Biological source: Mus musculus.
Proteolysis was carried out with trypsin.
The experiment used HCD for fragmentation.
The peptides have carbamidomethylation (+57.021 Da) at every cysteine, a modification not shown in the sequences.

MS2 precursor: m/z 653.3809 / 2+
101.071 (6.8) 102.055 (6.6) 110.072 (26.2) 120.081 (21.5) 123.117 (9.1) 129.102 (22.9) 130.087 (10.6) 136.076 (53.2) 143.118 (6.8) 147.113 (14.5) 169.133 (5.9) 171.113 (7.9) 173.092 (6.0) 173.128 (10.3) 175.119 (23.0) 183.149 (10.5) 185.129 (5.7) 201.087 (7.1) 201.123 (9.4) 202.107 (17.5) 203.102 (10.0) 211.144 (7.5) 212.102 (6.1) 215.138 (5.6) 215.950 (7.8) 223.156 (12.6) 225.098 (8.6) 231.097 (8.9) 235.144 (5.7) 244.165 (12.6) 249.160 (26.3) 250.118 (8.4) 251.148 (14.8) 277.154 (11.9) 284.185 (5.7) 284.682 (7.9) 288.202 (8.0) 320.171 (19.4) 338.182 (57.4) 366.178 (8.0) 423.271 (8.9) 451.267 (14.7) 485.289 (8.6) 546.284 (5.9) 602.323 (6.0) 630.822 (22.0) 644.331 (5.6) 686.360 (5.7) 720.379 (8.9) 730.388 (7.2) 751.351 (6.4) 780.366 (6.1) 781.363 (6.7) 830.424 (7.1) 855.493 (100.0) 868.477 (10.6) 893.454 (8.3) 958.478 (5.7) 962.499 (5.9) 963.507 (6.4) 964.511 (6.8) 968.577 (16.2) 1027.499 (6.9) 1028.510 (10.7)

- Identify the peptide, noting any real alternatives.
  - ISHLPLVEELR (prob. 99%)

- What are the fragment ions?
  imm E 102.055 | imm H 110.072 | a2 173.128 | y1 175.119 | b2 201.123 | y2 288.202 | b3-H2O 320.171 | b3 338.182 | a4 423.271 | b4 451.267 | y4 546.284 | y7 855.493 | y8 968.577

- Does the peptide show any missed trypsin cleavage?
  No.

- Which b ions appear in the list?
  b2, b3 and b4.

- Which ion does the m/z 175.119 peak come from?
  You are looking at y1 at m/z 175.119, which corresponds to the last residue (R), charge 1+.

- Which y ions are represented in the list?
  y1, y2, y4, y7 and y8.